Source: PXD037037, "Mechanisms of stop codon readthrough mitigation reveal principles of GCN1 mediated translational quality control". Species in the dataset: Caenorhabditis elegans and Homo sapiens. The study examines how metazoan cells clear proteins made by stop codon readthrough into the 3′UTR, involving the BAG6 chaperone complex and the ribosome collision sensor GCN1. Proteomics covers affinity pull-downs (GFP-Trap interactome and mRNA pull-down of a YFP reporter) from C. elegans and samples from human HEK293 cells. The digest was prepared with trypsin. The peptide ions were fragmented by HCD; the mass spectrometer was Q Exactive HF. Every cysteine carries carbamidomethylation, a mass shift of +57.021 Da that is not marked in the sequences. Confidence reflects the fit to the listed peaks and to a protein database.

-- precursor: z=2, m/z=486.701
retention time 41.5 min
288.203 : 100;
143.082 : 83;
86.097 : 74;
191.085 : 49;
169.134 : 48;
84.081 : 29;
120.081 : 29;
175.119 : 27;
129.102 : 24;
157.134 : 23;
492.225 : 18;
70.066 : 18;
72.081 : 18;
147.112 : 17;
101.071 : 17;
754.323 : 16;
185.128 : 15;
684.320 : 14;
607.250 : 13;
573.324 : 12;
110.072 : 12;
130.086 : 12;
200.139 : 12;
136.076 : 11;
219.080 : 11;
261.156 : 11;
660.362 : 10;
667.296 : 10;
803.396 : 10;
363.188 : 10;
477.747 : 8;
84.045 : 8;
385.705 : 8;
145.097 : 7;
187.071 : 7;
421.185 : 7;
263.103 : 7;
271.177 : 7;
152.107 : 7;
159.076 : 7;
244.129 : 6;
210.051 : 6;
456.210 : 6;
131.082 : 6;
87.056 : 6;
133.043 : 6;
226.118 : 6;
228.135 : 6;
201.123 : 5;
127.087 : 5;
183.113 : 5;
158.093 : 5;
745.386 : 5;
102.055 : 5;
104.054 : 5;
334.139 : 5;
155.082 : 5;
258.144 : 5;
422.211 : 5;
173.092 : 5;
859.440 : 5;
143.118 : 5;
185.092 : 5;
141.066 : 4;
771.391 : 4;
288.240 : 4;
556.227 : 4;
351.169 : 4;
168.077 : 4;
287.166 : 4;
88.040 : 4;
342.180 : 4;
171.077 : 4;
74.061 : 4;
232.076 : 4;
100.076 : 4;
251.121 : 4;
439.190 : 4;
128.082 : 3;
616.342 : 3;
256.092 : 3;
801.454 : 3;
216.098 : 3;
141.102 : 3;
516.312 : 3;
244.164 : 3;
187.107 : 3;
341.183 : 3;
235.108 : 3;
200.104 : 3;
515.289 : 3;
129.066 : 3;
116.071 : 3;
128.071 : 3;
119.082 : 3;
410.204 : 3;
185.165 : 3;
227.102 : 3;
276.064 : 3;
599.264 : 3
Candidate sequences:
1. SMFDACNK - 99%
Modifications: only the fixed ones
Elemental formula: C39H61N11O14S2
Calculated monoisotopic mass: 971.3841 Da
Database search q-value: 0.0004
Protein's organism: Caenorhabditis elegans
Neutral mass: 971.387 Da
Assignments: 84.081 [imm. K-NH3], 87.056 [imm. N], 88.040 [imm. D], 104.054 [imm. M], 120.081 [imm. F], 129.102 [y1-H2O], 130.086 [y1-NH3], 133.043 [imm. C(cam)], 147.112 [y1], 191.085 [a2], 219.080 [b2], 244.129 [y2-NH3], 261.156 [y2], 421.185 [y3], 492.225 [y4], 607.250 [y5], 754.323 [y6]